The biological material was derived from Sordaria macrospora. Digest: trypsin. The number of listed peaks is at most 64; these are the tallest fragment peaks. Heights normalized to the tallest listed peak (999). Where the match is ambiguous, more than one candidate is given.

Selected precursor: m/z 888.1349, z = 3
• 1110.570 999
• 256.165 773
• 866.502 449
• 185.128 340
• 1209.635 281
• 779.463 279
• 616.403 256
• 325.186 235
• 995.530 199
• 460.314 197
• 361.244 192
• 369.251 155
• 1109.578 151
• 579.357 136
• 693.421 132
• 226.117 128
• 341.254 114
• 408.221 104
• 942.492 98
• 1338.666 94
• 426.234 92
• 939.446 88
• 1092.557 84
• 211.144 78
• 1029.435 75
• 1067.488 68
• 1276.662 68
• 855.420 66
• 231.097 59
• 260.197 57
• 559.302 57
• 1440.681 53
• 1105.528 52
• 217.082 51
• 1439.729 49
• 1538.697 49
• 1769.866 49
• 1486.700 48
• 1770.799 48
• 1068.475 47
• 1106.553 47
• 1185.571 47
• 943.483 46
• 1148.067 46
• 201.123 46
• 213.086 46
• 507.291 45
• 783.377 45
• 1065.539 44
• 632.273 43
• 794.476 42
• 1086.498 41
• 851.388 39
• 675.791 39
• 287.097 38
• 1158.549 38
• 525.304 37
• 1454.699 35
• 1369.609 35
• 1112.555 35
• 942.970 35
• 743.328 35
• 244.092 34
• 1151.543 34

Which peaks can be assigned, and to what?
260.197: y2; 361.244: y3; 460.314: y4; 616.403: y6; 779.463: y7; 866.502: y8; 995.530: y9; 1110.570: y10; 1209.635: y11; 1338.666: y12; 1439.729: y13; 185.128: b2; 256.165: b3; 369.251: b4; 693.421: b7; 794.476: b8; 1092.557: y10-H2O; 341.254: a4; 201.123: VT internal; 211.144: LP internal; 213.086: ET-H2O internal; 217.082: ES internal; 226.117: PQ internal; 231.097: ET internal; 244.092: NE internal; 325.186: PQV internal; 426.234: PQVT internal; 525.304: PQVTV internal

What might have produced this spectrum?
AIALPQVTVSNETEVN[Deamidated]ESYGVVTLK, 0.98

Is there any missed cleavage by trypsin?
None.

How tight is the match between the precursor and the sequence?
The theoretical m/z is 888.1322, which gives an error of +3.0 ppm.

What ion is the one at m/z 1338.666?
m/z 1338.666 is y12: the last 12 residues (EVNESYGVVTLK), charge 1+.